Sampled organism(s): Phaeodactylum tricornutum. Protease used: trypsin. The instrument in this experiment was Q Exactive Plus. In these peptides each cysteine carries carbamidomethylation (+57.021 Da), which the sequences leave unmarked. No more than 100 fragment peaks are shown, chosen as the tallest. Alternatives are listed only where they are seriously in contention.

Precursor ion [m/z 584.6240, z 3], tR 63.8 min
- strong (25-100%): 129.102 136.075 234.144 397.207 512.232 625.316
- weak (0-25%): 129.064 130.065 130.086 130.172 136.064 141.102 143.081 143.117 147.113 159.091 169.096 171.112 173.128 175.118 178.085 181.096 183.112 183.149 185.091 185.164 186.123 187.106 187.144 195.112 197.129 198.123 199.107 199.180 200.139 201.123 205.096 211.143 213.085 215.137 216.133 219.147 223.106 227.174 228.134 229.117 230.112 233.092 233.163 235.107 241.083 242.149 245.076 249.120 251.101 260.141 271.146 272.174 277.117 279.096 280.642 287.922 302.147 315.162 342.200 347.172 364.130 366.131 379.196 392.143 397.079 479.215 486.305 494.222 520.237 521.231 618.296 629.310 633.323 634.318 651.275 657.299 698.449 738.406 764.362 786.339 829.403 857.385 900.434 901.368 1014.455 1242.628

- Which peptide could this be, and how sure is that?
  YSMKFEDILLDYSK
Probability: 99%
Not ruled out: none in contention

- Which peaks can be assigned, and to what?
  - y1, 147.113
- y2, 234.144
- y3, 397.207
- y3^2+, 199.107
- y4, 512.232
- y5, 625.316
- y6, 738.406
- y10, 1242.628
- b2, 251.101
- b5, 657.299
- b6, 786.339
- b7, 901.368
- b8, 1014.455
- y1-H2O, 129.102
- y1-NH3, 130.086
- y2-H2O, 216.133
- y3-H2O, 379.196
- y4-H2O, 494.222
- b2-H2O, 233.092
- b3-H2O, 364.130
- a2, 223.106
- a5, 629.310
- internal IL-CO, 199.180
- internal DI-CO, 201.123
- internal IL, 227.174
- internal DI, 229.117
- internal ED, 245.076
- internal FE-CO, 249.120
- internal MK, 260.141
- internal FE, 277.117
- internal DY, 279.096
- internal DIL, 342.200
- internal SMK, 347.172
- internal FED, 392.143
- internal LDYS, 479.215
- internal KFED, 520.237
- imm(Y), 136.075

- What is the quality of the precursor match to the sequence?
  By calculation the m/z is 584.6235, which means an error of +0.8 ppm.

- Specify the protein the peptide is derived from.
  Glucose-6-phosphate isomerase (GPI, A5XB29), residues 39 to 52; it is shared, with other genes numbering 1.

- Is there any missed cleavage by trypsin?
  1 skipped, after K4.